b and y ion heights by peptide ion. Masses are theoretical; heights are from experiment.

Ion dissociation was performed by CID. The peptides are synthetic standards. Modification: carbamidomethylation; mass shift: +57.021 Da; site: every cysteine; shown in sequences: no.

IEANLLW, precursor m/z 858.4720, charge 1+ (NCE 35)
314.171, 3 (b(3))
428.214, 13 (b(4))
541.298, 53 (b(5))
616.345, 3 (y(5))
654.382, 100 (b(6))
745.388, 2 (y(6))

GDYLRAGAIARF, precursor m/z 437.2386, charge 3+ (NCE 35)
166.086, 9 (y(1))
253.658, 15 (y(4)++)
303.156, 6 (b(5)++)
322.187, 6 (y(2))
336.119, 18 (b(3))
367.185, 6 (b(7)++)
393.224, 52 (y(3))
402.704, 12 (b(8)++)
431.256, 12 (y(8)++)
459.246, 6 (b(9)++)
487.798, 100 (y(9)++)
506.309, 24 (y(4))
572.815, 12 (b(11)++)
577.346, 15 (y(5))
605.304, 12 (b(5))
634.367, 3 (y(6))
705.404, 3 (y(7))
804.400, 9 (b(8))

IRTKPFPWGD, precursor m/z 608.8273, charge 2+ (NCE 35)
270.192, 7 (b(2))
298.698, 2 (b(5)++)
371.240, 3 (b(3))
372.232, 4 (b(6)++)
377.146, 8 (y(3))
420.758, 13 (b(7)++)
423.711, 1 (y(7)++)
474.198, 75 (y(4))
499.335, 42 (b(4))
513.798, 50 (b(8)++)
542.309, 32 (b(9)++)
552.285, 20 (y(9)++)
596.388, 7 (b(5))
621.267, 5 (y(5))
718.320, 20 (y(6))
743.456, 100 (b(6))
840.509, 9 (b(7))
846.414, 3 (y(7))
947.462, 8 (y(8))
1026.588, 1 (b(8))
1083.610, 4 (b(9))

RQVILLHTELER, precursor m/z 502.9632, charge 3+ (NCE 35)
175.119, 2 (y(1))
384.235, 12 (b(3))
392.701, 12 (y(6)++)
417.246, 6 (y(3))
430.777, 8 (b(7)++)
449.243, 1 (y(7)++)
481.301, 6 (b(8)++)
497.319, 100 (b(4))
546.288, 10 (y(4))
602.364, 2 (b(10)++)
610.404, 10 (b(5))
611.861, 3 (y(10)++)
647.336, 23 (y(5))
666.885, 7 (b(11)++)
675.891, 1 (y(11)++)
723.488, 21 (b(6))
784.395, 7 (y(6))

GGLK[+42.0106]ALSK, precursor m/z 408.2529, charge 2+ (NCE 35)
147.113, 12 (y(1))
199.624, 5 (b(4)++)
228.134, 19 (b(3))
234.145, 72 (y(2))
235.142, 4 (b(5)++)
294.689, 5 (y(5)++)
347.229, 22 (y(3))
351.231, 88 (y(6)++)
379.742, 19 (y(7)++)
398.240, 45 (b(4))
418.266, 71 (y(4))
469.277, 23 (b(5))
582.361, 78 (b(6))
588.372, 100 (y(5))
669.393, 29 (b(7))
701.456, 12 (y(6))

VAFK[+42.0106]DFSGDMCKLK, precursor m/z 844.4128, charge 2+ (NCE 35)
260.197, 2 (y(2))
318.181, 10 (b(3))
388.292, 5 (y(3))
426.209, 2 (y(7)++)
447.721, 1 (b(8)++)
488.287, 9 (b(4))
505.235, 5 (b(9)++)
543.260, 2 (y(9)++)
548.323, 8 (y(4))
600.773, 4 (y(10)++)
603.314, 19 (b(5))
650.770, 1 (b(11)++)
679.363, 44 (y(5))
685.826, 27 (y(11)++)
714.818, 6 (b(12)++)
750.382, 38 (b(6))
759.360, 100 (y(12)++)
771.360, 4 (b(13)++)
794.390, 5 (y(6))
794.879, 31 (y(13)++)
837.414, 1 (b(7))
851.411, 13 (y(7))
894.436, 2 (b(8))
938.443, 43 (y(8))
1009.463, 18 (b(9))
1085.512, 58 (y(9))
1140.503, 6 (b(10))
1200.539, 71 (y(10))
1300.534, 7 (b(11))
1370.644, 11 (y(11))
1428.629, 6 (b(12))
1517.713, 4 (y(12))
1541.713, 15 (b(13))

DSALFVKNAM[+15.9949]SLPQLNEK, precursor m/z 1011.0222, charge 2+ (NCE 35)
387.187, 2 (b(4))
390.198, 7 (y(3))
503.282, 9 (y(4))
534.256, 9 (b(5))
633.324, 9 (b(6))
694.864, 5 (y(12)++)
695.855, 4 (b(13)++)
728.394, 100 (y(6))
744.398, 5 (y(13)++)
761.419, 4 (b(7))
817.932, 12 (y(14)++)
841.478, 9 (y(7))
874.474, 5 (y(15)++)
875.462, 7 (b(8))
909.993, 4 (y(16)++)
928.510, 14 (y(8))
937.969, 5 (b(17)++)
946.499, 9 (b(9))
953.509, 30 (y(17)++)
1075.545, 11 (y(9))
1093.535, 5 (b(10))
1146.582, 12 (y(10))
1180.567, 4 (b(11))
1260.625, 37 (y(11))
1293.651, 33 (b(12))
1388.720, 21 (y(12))
1487.789, 7 (y(13))
1518.762, 4 (b(14))
1631.846, 5 (b(15))
1634.857, 5 (y(14))
1745.889, 4 (b(16))

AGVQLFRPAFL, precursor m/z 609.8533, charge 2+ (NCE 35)
228.134, 5 (b(3))
279.170, 12 (y(2))
356.193, 6 (b(4))
447.260, 75 (y(4))
469.277, 21 (b(5))
470.772, 9 (b(9)++)
496.290, 13 (y(8)++)
544.306, 83 (b(10)++)
545.824, 10 (y(9)++)
603.361, 22 (y(5))
616.345, 4 (b(6))
750.430, 59 (y(6))
772.446, 100 (b(7))
863.514, 25 (y(7))
940.536, 13 (b(9))
991.572, 8 (y(8))
1087.605, 3 (b(10))